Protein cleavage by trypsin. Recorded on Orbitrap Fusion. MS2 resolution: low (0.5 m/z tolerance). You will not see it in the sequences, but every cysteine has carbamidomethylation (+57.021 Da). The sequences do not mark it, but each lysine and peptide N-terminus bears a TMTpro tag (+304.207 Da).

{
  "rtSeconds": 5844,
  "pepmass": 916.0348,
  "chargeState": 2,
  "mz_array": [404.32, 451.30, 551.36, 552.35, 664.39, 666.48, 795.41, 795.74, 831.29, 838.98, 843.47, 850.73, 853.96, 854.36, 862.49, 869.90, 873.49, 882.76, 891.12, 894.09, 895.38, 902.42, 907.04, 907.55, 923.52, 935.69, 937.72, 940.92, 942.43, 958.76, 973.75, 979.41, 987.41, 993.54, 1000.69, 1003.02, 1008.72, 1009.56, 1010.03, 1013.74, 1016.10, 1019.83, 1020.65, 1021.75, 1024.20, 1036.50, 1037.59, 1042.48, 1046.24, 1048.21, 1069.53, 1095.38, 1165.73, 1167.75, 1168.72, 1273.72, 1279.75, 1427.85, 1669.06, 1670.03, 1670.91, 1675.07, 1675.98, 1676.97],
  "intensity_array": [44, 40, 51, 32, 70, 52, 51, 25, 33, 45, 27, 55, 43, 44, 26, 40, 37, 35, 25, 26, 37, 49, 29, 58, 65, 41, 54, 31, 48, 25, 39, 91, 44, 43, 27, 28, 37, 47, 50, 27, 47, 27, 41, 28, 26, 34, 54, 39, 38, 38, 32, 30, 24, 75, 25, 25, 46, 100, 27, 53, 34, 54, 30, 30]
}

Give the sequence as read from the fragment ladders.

Charge 2+ and m/z 916.0348 put the neutral mass of the precursor at 1830.055 Da.

y ladder, starting at 19.018 for water plus a proton, read from the C-terminus:
y1 451.30: +432.28 = K(+304.21)
y3 666.48: +215.18 = possibly N + T, or Q + S (order not shown)
y5 923.52: +257.04 = possibly A + W, or C(+57.02) + P, or E + Q, or R + T (order not shown)
y6 1036.50: +112.98 = L/I
y7 1167.75: +131.25 = M
y9 1427.85: +260.10 = possibly E + M, or F + L/I, or L/I + M(+15.99), or P + Y (order not shown)
Difference between MH+ and the last y ion: 403.21 = V with the terminal +304.21

From the N-terminus, the b series, with one proton (1.007) as its origin:
b1 404.32: +403.31 = V with the terminal +304.21
b2 551.36: +147.04 = F
b3 664.39: +113.03 = L/I
b4 795.41: +131.02 = M
b6 1037.59: +242.18 = possibly E + L/I, or N + Q (order not shown)
b7 1165.73: +128.14 = Q
b8 1279.75: +114.02 = N
(MH+ - H2O) less the final b ion: 533.30 = possibly K(+304.21) + T (order not shown)

Given the precursor mass, the b ion at 1037.59 and the y ion at 923.52 break bonds that are 129.04 apart: E
Given the precursor mass, the b ion at 1279.75 and the y ion at 451.30 break bonds that are 101.02 apart: T

It matches VFLMIEQNTK, which is 1830.057 Da by calculation. These steps cannot tell L from I.

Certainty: near certain, 99%
Explained peaks: 404.32 [b1], 451.30 [y1], 551.36 [b2], 664.39 [b3], 666.48 [y3], 795.41 [b4], 907.04 [precursor-18^2], 923.52 [y5], 1036.50 [y6], 1037.59 [b6], 1165.73 [b7], 1167.75 [y7], 1168.72 [y7 isotope], 1279.75 [b8], 1427.85 [y9]